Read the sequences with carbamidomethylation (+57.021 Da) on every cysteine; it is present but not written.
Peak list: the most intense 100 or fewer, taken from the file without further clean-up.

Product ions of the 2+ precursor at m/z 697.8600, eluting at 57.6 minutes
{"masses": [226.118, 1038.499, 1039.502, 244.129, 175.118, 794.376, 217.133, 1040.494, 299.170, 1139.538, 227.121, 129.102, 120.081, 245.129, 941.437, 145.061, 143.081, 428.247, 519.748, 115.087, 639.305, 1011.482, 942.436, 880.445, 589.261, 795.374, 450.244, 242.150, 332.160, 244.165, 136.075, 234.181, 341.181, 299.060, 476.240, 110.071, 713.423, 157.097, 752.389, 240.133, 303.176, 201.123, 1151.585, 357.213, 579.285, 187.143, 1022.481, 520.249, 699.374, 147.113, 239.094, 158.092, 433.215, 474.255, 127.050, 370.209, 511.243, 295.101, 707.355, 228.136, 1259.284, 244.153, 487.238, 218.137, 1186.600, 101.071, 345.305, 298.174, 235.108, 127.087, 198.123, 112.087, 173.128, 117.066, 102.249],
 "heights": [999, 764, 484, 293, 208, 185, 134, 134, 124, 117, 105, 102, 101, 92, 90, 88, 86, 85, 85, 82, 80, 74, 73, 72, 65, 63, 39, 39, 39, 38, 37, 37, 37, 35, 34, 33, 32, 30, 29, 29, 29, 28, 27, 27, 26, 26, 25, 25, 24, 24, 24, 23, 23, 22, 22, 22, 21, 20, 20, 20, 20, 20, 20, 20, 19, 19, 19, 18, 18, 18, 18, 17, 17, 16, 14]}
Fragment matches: 175.118 (y(1)), 303.176 (y(2)), 450.244 (y(3)), 579.285 (y(4)), 707.355 (y(5)), 794.376 (y(6)), 941.437 (y(7)), 1038.499 (y(8)), 519.748 (y(8)^2), 1151.585 (y(9)), 145.061 (b(1)), 244.129 (b(2)), 357.213 (b(3)), 158.092 (y(1)-17), 433.215 (y(3)-17), 511.243 (y(8)-17^2), 226.118 (b(2)-18), 117.066 (a(1)), 217.133 (int(PF-28)), 235.108 (int(FS)), 245.129 (int(PF)), 332.160 (int(PFS)), 589.261 (int(PFSQE)), 101.071 (Imm-Q), 112.087 (Imm-R-17), 120.081 (Imm-F), 218.137 (int(PF-28) 13C), 227.121 (b(2)-18 13C), 520.249 (y(8)^2 13C), 795.374 (y(6) 13C), 942.436 (y(7) 13C), 1039.502 (y(8) 13C)
Leading candidate: (carb)-TVLPFSQEFQR
Probability: 99%
Modifications: carbamylation on the N-terminus
Chemical formula: C63H95N17O19
Precursor mass error: +4.6 ppm
Matched intensity: 70%
Protein match: Cytoplasmic FMR1-interacting protein 1 (CYFIP1, Q7L576)
Residues: 867-877
Measured neutral mass: 1393.705 Da
Residues whose order the peaks leave open: none

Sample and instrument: The sample is from Homo sapiens. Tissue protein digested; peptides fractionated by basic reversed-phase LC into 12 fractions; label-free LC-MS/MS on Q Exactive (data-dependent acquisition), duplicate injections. Experimental condition: material: lung tissue; clinical group: lung squamous cell carcinoma tumor; method: label-free LC-MS/MS, Q Exactive, basic reversed-phase fractionation; fraction: bRPLC fraction 12. For digestion, trypsin was used. Spectra were acquired by HCD fragmentation.